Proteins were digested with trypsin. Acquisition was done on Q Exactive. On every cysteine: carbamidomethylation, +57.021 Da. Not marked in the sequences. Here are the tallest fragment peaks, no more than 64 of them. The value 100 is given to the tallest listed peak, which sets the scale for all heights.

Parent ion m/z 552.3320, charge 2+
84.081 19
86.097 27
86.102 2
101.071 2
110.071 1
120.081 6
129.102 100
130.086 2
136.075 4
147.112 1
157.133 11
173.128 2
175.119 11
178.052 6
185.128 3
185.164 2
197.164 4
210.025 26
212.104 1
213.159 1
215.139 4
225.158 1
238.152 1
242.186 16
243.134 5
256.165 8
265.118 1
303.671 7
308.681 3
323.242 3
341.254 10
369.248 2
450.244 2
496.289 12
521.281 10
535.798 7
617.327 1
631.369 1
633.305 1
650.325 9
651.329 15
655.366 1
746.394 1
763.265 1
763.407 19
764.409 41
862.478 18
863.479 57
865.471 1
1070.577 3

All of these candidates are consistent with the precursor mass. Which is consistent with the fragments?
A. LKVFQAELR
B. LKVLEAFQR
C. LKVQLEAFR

Option B: LKVLEAFQR. b and y ions matched: 5 for A, 8 for B and 5 for C.

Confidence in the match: firm, 99%
Annotation: 84.081 = imm. K-NH3, 86.097 = imm. L/I, 101.071 = imm. Q, 120.081 = imm. F, 175.119 = y1, 225.158 = b2-NH3, 242.186 = b2, 323.242 = b3-H2O, 341.254 = b3, 450.244 = y3, 521.281 = y4, 650.325 = y5, 763.407 = y6, 862.478 = y7